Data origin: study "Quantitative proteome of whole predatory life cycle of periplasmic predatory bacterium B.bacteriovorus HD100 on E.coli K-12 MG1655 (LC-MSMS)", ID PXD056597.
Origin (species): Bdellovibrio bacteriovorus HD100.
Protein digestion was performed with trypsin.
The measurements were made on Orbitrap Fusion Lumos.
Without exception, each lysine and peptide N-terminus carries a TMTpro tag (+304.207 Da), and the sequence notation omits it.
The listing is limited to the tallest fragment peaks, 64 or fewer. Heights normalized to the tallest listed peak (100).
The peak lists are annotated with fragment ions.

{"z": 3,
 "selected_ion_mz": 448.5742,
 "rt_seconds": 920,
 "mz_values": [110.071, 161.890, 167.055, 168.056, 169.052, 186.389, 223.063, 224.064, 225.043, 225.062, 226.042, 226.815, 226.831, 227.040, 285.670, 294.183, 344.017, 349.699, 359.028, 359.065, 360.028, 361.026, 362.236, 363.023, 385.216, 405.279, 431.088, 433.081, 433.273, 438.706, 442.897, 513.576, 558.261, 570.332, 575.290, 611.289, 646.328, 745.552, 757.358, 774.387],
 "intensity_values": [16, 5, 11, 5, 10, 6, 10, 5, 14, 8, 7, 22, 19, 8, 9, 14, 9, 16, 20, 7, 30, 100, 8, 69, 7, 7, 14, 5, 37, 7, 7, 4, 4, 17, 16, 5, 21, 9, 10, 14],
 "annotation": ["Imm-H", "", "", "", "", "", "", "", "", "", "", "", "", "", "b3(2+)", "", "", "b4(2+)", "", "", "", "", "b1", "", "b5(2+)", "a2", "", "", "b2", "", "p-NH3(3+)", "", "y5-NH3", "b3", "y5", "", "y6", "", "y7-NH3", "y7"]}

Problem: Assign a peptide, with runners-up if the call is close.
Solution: GAHQAQQSGR
Confidence in the match: 99%

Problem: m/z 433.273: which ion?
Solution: m/z 433.273 is assigned as b2, that is, the first 2 residues (GA), charge 1+.

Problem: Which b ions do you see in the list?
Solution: b1, b2, b3, b4 and b5.

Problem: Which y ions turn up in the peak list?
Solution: y5, y6 and y7.

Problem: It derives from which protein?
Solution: Putative methyl accepting chemotaxis protein (Bd1340, Q6MNB9), residues 384 to 393.